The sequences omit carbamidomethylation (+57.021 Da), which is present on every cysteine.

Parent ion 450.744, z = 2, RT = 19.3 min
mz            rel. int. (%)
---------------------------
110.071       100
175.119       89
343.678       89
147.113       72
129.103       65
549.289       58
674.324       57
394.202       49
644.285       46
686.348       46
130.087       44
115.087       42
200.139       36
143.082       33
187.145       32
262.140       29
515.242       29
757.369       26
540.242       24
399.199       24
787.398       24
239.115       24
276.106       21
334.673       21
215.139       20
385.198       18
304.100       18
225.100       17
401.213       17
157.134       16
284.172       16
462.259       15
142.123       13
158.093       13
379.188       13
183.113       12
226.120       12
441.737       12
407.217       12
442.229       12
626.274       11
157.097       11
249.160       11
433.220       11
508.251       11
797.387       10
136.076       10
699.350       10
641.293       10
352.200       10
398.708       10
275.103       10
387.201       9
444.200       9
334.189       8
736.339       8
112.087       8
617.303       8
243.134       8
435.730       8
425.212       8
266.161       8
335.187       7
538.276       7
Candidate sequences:
1) LTHSSIDK	99%
PTMs: none
Explained intensity: 51%
Backbone bonds with an ion: 6 of 7
Precursor neutral mass: 899.473 Da
Marked peaks: y1 at 147.113, y2 at 262.140, y4 at 462.259, y5 at 549.289, y6 at 686.348, y6^2 at 343.678, y7 at 787.398, y7^2 at 394.202, b2 at 215.139, b3 at 352.200, y1-H2O at 129.103, y1-NH3 at 130.087, y6-H2O^2 at 334.673, y7-H2O^2 at 385.198, b3-H2O at 334.189, b5-H2O at 508.251, a2 at 187.145, parent-H2O^2 at 441.737, parent-NH3^2 at 442.229, internal HS at 225.100, internal TH at 239.115, internal HSSI at 425.212, imm H at 110.071

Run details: The sample originates from Bombyx mori. The sample: material: whole animal; time: pupa, day 3 post-pupation; stage: pupa. Enzymatic digestion was performed using trypsin. Acquisition: HCD on Orbitrap Exploris 480.